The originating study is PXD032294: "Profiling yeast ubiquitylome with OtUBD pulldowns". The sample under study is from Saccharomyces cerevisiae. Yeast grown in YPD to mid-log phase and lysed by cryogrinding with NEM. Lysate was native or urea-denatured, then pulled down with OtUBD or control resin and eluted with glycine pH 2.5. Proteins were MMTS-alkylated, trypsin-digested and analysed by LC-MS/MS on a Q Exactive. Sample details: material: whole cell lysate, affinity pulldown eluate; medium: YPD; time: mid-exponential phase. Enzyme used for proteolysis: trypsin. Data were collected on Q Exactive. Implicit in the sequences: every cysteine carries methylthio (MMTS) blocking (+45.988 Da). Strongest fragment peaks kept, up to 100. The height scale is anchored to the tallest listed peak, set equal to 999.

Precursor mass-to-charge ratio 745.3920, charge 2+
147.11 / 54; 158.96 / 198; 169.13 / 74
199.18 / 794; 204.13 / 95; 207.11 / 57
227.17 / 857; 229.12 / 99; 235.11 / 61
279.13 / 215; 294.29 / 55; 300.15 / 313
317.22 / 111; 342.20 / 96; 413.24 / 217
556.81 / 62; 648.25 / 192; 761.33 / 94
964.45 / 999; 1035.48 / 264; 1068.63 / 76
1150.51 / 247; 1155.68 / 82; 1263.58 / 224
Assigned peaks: 147.11 y1; 199.18 a2; 204.13 y2; 227.17 b2; 229.12 int LD; 300.15 int LDA; 317.22 y3; 342.20 int LLD; 413.24 int LLDA; 964.45 y10; 1035.48 y11; 1150.51 y12; 1263.58 y13
Possible sequences:
- ILLDAPCSGTGVIGK [confident, 99%]
Modifications: only the fixed ones
Chemical formula: C64H112N16O20S2
Calculated mass: 1488.7680 Da
Mass error: +1.0 ppm
Backbone bonds with an ion: 7 of 14
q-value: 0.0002
Species: Saccharomyces cerevisiae
Measured neutral mass: 1488.769 Da